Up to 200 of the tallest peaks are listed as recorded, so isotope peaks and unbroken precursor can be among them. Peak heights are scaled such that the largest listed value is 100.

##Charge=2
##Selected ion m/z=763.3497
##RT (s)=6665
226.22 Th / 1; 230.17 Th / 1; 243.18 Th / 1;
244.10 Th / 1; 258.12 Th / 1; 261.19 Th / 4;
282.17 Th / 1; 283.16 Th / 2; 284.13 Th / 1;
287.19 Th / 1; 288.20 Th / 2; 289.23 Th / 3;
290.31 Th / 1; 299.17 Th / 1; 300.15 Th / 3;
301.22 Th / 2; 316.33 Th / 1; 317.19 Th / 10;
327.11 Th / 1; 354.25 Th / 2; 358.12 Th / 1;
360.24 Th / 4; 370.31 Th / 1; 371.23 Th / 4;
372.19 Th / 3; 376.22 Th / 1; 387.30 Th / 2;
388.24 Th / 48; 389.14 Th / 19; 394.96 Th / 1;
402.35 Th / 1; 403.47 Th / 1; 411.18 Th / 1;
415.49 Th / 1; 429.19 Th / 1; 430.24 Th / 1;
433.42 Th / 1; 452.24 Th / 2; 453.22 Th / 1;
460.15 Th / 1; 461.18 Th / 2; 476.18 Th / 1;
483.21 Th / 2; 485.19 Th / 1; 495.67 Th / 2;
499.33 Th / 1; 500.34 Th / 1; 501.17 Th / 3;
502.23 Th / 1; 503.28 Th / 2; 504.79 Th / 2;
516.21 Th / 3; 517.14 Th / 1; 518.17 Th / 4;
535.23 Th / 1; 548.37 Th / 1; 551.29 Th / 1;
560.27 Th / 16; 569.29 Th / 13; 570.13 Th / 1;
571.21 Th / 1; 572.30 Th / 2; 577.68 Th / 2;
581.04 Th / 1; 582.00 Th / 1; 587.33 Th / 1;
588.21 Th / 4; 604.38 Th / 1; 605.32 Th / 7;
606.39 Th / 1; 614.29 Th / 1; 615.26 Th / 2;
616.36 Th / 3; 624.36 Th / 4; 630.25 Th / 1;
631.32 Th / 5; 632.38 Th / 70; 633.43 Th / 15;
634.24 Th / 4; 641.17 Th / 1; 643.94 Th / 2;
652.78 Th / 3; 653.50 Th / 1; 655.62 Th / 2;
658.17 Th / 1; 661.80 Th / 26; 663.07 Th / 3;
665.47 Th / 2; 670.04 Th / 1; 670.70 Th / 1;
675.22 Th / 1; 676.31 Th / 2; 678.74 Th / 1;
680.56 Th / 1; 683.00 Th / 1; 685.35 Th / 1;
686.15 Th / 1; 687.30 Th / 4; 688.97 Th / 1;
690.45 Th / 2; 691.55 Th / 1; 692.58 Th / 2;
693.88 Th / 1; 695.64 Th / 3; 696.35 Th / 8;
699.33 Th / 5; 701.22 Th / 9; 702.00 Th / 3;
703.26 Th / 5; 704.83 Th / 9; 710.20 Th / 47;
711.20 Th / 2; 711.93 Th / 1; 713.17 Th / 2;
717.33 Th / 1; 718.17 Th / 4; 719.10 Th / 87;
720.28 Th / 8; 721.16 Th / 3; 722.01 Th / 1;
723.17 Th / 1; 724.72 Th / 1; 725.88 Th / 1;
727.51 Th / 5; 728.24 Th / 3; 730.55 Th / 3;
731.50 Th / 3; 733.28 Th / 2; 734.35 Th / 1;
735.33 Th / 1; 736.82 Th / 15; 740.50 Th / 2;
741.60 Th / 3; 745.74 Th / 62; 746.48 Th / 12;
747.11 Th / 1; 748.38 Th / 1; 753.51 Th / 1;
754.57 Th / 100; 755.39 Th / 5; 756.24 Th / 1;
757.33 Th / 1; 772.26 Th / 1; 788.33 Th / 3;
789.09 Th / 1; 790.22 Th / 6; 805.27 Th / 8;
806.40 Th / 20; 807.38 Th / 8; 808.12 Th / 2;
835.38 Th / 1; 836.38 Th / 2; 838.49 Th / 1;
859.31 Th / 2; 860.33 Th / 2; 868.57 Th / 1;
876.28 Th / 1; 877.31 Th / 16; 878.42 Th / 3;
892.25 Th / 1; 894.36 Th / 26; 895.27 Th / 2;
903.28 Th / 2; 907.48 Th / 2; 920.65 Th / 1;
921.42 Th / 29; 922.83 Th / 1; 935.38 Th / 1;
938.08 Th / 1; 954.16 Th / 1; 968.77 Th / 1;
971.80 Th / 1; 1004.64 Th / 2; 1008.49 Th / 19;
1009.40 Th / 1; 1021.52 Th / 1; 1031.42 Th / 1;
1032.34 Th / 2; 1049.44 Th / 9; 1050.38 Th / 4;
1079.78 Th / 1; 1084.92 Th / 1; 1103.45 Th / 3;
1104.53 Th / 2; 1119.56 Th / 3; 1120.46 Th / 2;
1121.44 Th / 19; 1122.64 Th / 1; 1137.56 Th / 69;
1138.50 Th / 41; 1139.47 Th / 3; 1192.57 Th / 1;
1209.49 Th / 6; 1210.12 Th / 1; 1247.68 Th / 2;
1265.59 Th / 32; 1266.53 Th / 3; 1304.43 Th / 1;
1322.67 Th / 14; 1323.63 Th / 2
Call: [TMT6plex]-SAPFSSDSEQGNA (prob. 99%)
Modifications: a TMT 6/10/11-plex tag on the N-terminus
Chemical formula: C60[13C]4H97N16[15N]O26
Theoretical neutral mass: 1524.6895 Da
Mass error: -3.1 ppm
Backbone bonds with an ion: 9 of 12
Cleavage: one end was not made by the enzyme
Residues the ladder does not order: P3-F4, N12-A13
Peaks accounted for:
mz,ion
754.57,parent-H2O(2+)
632.38,b4
1137.56,b9
388.24,b2
1138.50,y11
1265.59,b10
921.42,b7
894.36,y9
806.40,b6
1121.44,y11-NH3
389.14,y4
1008.49,b8
877.31,y9-NH3
633.43,b4 13C
1322.67,b11
317.19,b1
605.32,y6
1209.49,y12
703.26,y7-NH3
261.19,y3
360.24,a2
518.17,y5
588.21,y6-NH3
1119.56,b9-H2O
1139.47,y11 13C
878.42,y9-NH3 13C
788.33,b6-H2O
1266.53,b10 13C
289.23,a1
501.17,y5-NH3
895.27,y9 13C
1247.68,b10-H2O
1323.63,b11 13C
502.23,y5-NH3 13C
1009.40,b8 13C
1122.64,y11-NH3 13C
606.39,y6 13C

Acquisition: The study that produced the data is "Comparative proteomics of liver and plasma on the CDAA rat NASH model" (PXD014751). Derived from Rattus norvegicus. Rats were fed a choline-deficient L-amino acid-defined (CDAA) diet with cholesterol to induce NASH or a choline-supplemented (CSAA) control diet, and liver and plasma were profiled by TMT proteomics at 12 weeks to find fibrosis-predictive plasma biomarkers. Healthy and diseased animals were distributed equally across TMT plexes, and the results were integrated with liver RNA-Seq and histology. Sample conditions: strain: Han Wistar (RjHan:WI); time: 12 weeks on diet; diet: CDAA and CSAA animals mixed in one TMT plex. Protease for the digest: trypsin. Data were collected with CID fragmentation on Orbitrap Fusion Lumos. Fragment masses are of low resolution, good to about 0.5 m/z.